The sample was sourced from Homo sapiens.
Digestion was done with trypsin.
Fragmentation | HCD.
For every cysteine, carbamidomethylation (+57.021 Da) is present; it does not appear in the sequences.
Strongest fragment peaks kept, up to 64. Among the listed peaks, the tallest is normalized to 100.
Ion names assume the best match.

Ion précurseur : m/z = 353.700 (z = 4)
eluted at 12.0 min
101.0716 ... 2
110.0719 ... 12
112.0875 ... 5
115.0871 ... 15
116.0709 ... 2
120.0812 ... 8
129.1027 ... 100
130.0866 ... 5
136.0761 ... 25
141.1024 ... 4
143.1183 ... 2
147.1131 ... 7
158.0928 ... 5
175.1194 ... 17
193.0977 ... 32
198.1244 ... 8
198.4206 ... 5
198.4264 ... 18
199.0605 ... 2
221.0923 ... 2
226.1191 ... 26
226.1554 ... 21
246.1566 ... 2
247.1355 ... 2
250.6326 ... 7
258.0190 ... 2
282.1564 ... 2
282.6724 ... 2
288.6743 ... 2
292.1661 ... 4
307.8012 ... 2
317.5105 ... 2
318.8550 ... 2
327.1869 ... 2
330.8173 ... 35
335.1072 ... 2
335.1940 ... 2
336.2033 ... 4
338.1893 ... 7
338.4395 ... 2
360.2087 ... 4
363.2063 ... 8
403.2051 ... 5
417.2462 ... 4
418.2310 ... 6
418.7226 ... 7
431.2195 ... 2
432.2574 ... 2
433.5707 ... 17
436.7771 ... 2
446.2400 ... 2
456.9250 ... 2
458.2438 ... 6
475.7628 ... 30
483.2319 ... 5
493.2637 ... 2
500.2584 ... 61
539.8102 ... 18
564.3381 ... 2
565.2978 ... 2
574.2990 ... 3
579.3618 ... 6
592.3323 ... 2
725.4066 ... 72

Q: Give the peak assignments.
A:
101.0716  imm(Q)
112.0875  imm(R-NH3)
136.0761  imm(Y)
143.1183  a2
158.0928  y1-NH3
175.1194  y1
193.0977  internal GY-CO
198.1244  internal PQ-CO
221.0923  internal GY
226.1191  internal PQ
226.1554  internal KP
250.6326  y4^2
292.1661  internal YK
317.5105  y8^3
335.1940  b6-H2O^2
360.2087  y9^3
363.2063  y6^2
403.2051  y3
418.7226  y7-NH3^2
433.5707  y11^3
446.2400  internal GYKP
475.7628  y8^2
483.2319  y4-NH3
500.2584  y4
539.8102  y9^2
725.4066  y6

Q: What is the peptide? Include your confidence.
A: IGYKPQPKPNNR
Posterior probability: 90%
Close rivals: -

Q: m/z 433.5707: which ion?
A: The peak at m/z 433.5707 is the ion y11^3, which here means the last 11 residues (GYKPQPKPNNR), charge 3+.

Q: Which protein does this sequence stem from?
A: Anaphase-promoting complex subunit CDC26 (CDC26, Q8NHZ8), residues 65 to 76.

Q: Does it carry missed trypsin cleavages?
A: Zero missed sites.